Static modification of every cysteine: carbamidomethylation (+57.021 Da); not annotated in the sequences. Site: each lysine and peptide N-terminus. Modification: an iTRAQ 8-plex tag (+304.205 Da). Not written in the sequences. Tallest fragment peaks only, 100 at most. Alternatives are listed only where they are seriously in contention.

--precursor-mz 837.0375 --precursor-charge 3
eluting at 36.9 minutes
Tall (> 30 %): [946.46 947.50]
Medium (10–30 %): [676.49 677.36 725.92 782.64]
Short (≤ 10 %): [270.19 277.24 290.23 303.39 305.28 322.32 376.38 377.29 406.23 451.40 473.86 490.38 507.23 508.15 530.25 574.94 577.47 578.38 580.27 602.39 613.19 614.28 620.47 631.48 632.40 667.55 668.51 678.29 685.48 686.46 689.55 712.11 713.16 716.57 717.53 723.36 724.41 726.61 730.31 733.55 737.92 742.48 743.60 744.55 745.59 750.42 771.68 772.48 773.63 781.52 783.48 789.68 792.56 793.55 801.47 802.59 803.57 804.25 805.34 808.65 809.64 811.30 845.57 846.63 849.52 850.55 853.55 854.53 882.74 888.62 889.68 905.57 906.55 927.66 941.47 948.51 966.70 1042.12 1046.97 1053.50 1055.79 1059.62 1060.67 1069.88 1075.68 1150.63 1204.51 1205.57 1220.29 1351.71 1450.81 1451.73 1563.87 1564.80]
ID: TM[+31.9898]YETEEMVIPGDPEEM[+15.9949]R
Posterior probability: 75%
Alternative assignments: TMYETEEM[+31.9898]VIPGDPEEM[+15.9949]R [5%]; none of these [20%]
The site of the modification is ambiguous.
From protein: Autophagy related 2A (Atg2a, A0A8I6A310) | Position in protein: 809-826
Fragment ions (top candidate):
b1: 406.23
y8^2: 473.86
b8^2: 676.49
y5: 677.36
y5 13C: 678.29
b9^2: 725.92
b10^2: 782.64
y6: 792.56
y6 13C: 793.55
y8: 946.46
y8 13C: 947.50
y9: 1059.62
y9 13C: 1060.67
b9: 1450.81
b9 13C: 1451.73
b10: 1563.87
b10 13C: 1564.80

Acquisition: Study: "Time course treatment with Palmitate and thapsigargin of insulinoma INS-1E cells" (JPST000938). The sample is from Rattus rattus. Sample details: material: INS-1E insulinoma cells; strain: INS-1E. The proteins underwent trypsin digestion. MS2 spectra: CID, acquired on LTQ Orbitrap Velos. Low-resolution MS/MS; allow 0.5 m/z on fragment masses.